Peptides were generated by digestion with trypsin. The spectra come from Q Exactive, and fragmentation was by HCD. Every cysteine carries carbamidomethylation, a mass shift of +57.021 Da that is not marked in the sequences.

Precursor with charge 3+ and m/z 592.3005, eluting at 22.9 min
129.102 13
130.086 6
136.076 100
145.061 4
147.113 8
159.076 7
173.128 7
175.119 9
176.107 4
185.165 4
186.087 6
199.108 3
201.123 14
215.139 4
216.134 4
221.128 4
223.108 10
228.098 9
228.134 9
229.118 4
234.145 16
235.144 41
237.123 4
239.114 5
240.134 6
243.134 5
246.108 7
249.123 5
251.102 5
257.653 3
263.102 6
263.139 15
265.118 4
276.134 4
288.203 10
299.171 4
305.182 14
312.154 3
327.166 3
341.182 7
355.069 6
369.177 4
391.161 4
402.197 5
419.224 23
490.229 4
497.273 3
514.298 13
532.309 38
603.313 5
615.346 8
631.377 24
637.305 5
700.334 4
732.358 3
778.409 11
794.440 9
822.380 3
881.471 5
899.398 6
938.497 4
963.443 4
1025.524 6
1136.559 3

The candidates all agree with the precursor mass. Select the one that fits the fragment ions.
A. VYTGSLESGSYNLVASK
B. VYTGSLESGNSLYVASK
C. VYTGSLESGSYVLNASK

C
Matching the b and y ions to the spectrum gives 9 for A, 7 for B and 11 for C.

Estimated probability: 99%
Fragment ions: [(147.11, "y1"), (234.15, "y2"), (305.18, "y3"), (419.22, "y4"), (532.31, "y5"), (631.38, "y6"), (794.44, "y7"), (881.47, "y8"), (938.50, "y9"), (1025.52, "y10"), (263.14, "b2"), (129.10, "y1-H2O"), (130.09, "y1-NH3"), (216.13, "y2-H2O"), (402.20, "y4-NH3"), (514.30, "y5-H2O"), (257.65, "y5-H2O^2+"), (1136.56, "y11-H2O"), (490.23, "b5-H2O"), (603.31, "b6-H2O"), (732.36, "b7-H2O"), (963.44, "b10-H2O"), (235.14, "a2"), (145.06, "internal-GS"), (159.08, "internal-TG"), (173.13, "internal-SL-CO"), (186.09, "internal-NA"), (201.12, "internal-SL"), (215.14, "internal-LE-CO"), (223.11, "internal-SY-CO"), (228.10, "internal-TGS-H2O"), (228.13, "internal-LN"), (237.12, "internal-YT-CO"), (243.13, "internal-LE"), (246.11, "internal-TGS"), (251.10, "internal-SY"), (265.12, "internal-YT"), (299.17, "internal-LNA"), (136.08, "imm(Y)")]